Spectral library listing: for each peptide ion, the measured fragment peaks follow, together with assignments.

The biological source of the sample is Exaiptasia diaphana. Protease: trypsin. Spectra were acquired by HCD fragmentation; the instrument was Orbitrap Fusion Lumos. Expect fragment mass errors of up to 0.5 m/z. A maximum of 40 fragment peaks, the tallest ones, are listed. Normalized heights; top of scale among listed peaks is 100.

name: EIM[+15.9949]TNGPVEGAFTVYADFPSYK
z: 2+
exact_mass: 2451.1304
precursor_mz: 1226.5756
mz: [169.09, 215.15, 231.08, 243.11, 249.02, 310.18, 326.11, 372.13, 373.15, 390.14, 397.15, 455.16, 473.14, 476.14, 494.23, 495.20, 580.23, 581.23, 587.21, 598.24, 641.27, 642.25, 644.22, 645.23, 756.25, 757.28, 827.27, 828.24, 990.37, 991.34, 1089.35, 1090.35, 1162.42, 1190.43, 1191.43, 1228.71, 1337.50, 1338.44, 1465.55, 1466.52]
relInt: [10, 13, 10, 11, 12, 15, 13, 47, 12, 17, 10, 14, 11, 13, 100, 25, 10, 12, 10, 11, 58, 24, 22, 12, 27, 12, 28, 14, 56, 31, 15, 11, 10, 19, 15, 13, 11, 10, 16, 11]
label: [null, "a2", null, "b2", null, "y2", null, "b3-H2O", "b3-H2O iso1", "b3", "y3", null, "b4-H2O", "y4-H2O", "y4", "y4 iso1", null, null, "b5-H2O", null, "y5", "y5 iso1", "b6-H2O", null, "y6", "y6 iso1", "y7", "y7 iso1", "y8", "y8 iso1", "y9", "y9 iso1", "y21^2", "y10", "y10 iso1", null, "y11", "y11 iso1", "y13", "y13 iso1"]
Confidence: firm

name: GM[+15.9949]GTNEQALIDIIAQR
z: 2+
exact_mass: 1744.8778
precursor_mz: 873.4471
mz: [129.04, 157.98, 175.11, 205.03, 229.05, 244.03, 303.10, 357.22, 374.15, 487.24, 513.27, 524.30, 525.24, 600.26, 601.29, 644.35, 669.16, 704.56, 715.32, 716.29, 724.12, 788.16, 828.39, 829.34, 830.33, 833.07, 902.41, 903.27, 941.44, 942.43, 959.70, 1012.52, 1013.50, 1060.02, 1116.30, 1123.49, 1140.46, 1141.48, 1269.58, 1383.68]
relInt: [23, 26, 36, 19, 23, 18, 17, 16, 67, 31, 17, 17, 17, 60, 20, 28, 18, 18, 80, 26, 20, 20, 79, 26, 16, 27, 17, 22, 94, 47, 17, 100, 54, 23, 27, 25, 70, 36, 32, 16]
label: [null, "y1-NH3", "y1", "b2", null, "b3-H2O", "y2", null, "y3", "y4", null, null, null, "y5", "y5 iso1", null, null, null, "y6", "y6 iso1", null, "b8-NH3", "y7", "y7 iso1", null, null, null, null, "y8", "y8 iso1", null, "y9", "y9 iso1", null, null, "y10-NH3", "y10", "y10 iso1", "y11", "y12"]
Confidence: firm